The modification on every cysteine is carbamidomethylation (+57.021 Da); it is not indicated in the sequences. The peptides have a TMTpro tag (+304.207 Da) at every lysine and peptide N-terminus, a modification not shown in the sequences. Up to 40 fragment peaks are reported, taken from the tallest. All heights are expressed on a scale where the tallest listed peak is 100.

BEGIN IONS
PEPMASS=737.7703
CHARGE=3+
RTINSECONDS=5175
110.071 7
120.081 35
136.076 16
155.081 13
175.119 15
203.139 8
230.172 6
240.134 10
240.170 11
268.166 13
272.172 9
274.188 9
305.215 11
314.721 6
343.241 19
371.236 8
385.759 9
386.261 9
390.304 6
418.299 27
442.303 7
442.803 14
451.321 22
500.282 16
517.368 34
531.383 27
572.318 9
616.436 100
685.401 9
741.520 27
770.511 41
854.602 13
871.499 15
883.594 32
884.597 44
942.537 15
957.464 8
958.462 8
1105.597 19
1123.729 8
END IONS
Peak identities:
175.119	y1
274.188	y2
500.282	y4
957.464	y8
418.299	b1
531.383	b2
741.520	b4
854.602	b5
390.304	a1
305.215	tag ion
958.462	y8 iso1
Candidate: LIPLLLSSLNDEVPEVR
Assignment confidence: 99%
Lower-ranked matches: none
PTMs: only the fixed ones; Precursor mass error: +2.0 ppm; Intensity explained: 23%; Species: Homo sapiens; Neutral mass: 2210.289 Da; Residues whose order the peaks leave open: P3-L4, L6-L9, N10-V13, P14-E15

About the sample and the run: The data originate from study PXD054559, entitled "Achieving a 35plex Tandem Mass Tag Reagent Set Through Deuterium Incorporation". This sample is of Homo sapiens origin. Sample details: material: cells. Proteolysis: trypsin. Tandem mass spectra were obtained by HCD.